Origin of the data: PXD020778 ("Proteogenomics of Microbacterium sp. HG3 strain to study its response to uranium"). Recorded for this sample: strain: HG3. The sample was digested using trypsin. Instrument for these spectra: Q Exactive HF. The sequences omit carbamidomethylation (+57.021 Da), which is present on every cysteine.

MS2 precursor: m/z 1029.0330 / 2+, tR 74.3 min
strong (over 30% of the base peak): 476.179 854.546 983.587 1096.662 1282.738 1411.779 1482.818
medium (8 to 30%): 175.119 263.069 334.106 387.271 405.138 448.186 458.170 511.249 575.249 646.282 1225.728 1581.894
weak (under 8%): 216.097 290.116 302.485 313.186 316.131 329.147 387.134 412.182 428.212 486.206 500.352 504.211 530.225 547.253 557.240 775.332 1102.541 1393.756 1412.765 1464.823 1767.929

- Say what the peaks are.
  175.119 = y1; 263.069 = M(ox)D internal; 290.116 = b3; 334.106 = AM(ox)D internal; 387.134 = b4-H2O; 387.271 = y3; 405.138 = b4; 412.182 = b5-CH4SO; 448.186 = a5; 458.170 = b5-H2O; 476.179 = b5; 500.352 = y4; 511.249 = b6-CH4SO; 547.253 = a6; 557.240 = b6-H2O; 575.249 = b6; 646.282 = b7; 775.332 = b8; 854.546 = y8; 983.587 = y9; 1096.662 = y10; 1225.728 = y11; 1282.738 = y12; 1393.756 = y13-H2O; 1411.779 = y13; 1464.823 = y14-H2O; 1482.818 = y14; 1581.894 = y15; 1767.929 = y17

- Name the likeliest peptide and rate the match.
  AAM(ox)DAVAEGEIEPGTVIVIR, probability 99%